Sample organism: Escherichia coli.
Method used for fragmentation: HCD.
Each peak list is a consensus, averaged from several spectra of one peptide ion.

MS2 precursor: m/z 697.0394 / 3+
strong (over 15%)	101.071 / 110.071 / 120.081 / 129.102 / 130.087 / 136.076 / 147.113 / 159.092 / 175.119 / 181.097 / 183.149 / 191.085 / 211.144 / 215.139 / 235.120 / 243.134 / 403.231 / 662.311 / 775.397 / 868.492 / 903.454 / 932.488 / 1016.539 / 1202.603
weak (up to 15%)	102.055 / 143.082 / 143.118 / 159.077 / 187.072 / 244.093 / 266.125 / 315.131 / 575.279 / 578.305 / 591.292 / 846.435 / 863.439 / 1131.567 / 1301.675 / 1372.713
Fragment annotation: {"175.12": "y1 +R", "403.23": "y3 +LD", "575.28": "y5 +GD", "662.31": "y6 +S", "775.40": "y7 +L", "846.44": "y8 +A", "903.45": "y9 +G", "1016.54": "y10 +L", "1131.57": "y11 +D", "1202.60": "y12 +A", "1301.68": "y13 +V", "1372.71": "y14 +A", "211.14": "b2 +PI", "183.15": "a2", "159.08": "AD-CO internal", "187.07": "AD internal", "235.12": "PH internal", "591.29": "PHAVAD internal", "110.07": "immonium H"}
Proposed peptides:
1. PISGKPHAVADLGALSGDLDR, high
Mods: none | Elemental formula: C90H149N27O30 | Calculated mass: 2088.0964 Da | Matched intensity: 52% | Bond coverage: 13 of 20 | Source protein: Probable acyltransferase FabY (fabY, P0ADQ2) | Protein's organism: Escherichia coli | Residues whose order the peaks leave open: P1-I2, S3-H7, G17-D18, L19-D20